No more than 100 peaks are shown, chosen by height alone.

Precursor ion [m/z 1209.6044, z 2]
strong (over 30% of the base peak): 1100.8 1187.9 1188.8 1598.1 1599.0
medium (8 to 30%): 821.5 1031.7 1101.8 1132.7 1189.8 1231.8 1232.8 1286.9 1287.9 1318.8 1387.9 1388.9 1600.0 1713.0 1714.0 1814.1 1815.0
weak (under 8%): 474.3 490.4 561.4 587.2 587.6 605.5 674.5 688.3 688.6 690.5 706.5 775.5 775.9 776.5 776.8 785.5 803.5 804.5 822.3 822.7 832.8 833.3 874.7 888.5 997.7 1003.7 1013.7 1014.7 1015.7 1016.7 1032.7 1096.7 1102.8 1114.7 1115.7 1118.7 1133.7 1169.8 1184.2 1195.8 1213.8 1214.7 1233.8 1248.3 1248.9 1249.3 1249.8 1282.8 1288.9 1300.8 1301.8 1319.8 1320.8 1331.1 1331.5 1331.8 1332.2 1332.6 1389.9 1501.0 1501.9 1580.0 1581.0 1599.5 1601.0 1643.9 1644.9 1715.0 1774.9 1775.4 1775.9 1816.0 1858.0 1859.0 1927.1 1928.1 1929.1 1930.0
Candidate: SESGMITDPLTVSPEVTLADLDK
Reliability: 99%
Other possibilities: none
Mods: none | Mass error: +2.4 ppm | Matched intensity: 80% | Bond coverage: 13 of 22 | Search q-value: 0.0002 | Protein match: Inosine-5'-monophosphate dehydrogenase (guaB, B7GPG5) | Residues: 106-128 | Taxon: Bifidobacterium longum | Neutral mass: 2417.194 Da | Residues whose order the peaks leave open: S1-I6, P14-E15, D20-K23
What each peak is: 474.3 b5-H2O, 490.4 y4, 561.4 y5, 605.5 b6, 674.5 y6, 706.5 b7, 775.5 y7, 803.5 b8-H2O, 821.5 b8, 874.7 y8, 1013.7 b10-H2O, 1014.7 b10-H2O iso1, 1031.7 b10, 1032.7 b10 iso1, 1100.8 y10, 1101.8 y10 iso1, 1114.7 b11-H2O, 1115.7 b11-H2O iso1, 1132.7 b11, 1133.7 b11 iso1, 1169.8 y11-H2O, 1187.9 y11, 1188.8 y11 iso1, 1213.8 b12-H2O, 1214.7 b12-H2O iso1, 1231.8 b12, 1232.8 b12 iso1, 1286.9 y12, 1287.9 y12 iso1, 1300.8 b13-H2O, 1301.8 b13-H2O iso1, 1318.8 b13, 1319.8 b13 iso1, 1387.9 y13, 1388.9 y13 iso1, 1501.0 y14, 1501.9 y14 iso1, 1580.0 y15-H2O, 1598.1 y15, 1599.0 y15 iso1, 1643.9 b16, 1644.9 b16 iso1, 1713.0 y16, 1714.0 y16 iso1, 1814.1 y17, 1815.0 y17 iso1

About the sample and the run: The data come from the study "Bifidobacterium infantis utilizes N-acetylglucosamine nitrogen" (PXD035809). The study covers Bifidobacterium longum subsp. infantis and Bifidobacterium longum subsp. infantis ATCC 15697 = JCM 1222 = DSM 20088. Conditions of this sample: strain: ATCC 15697 (UMA 272); material: cells; medium: modified MRS with L-cysteine 0.03% only; time: mid-exponential phase. The peptides come from proteins digested with trypsin. Mass spectrometer: Orbitrap Fusion. Fragment masses are of low resolution, good to about 0.5 m/z.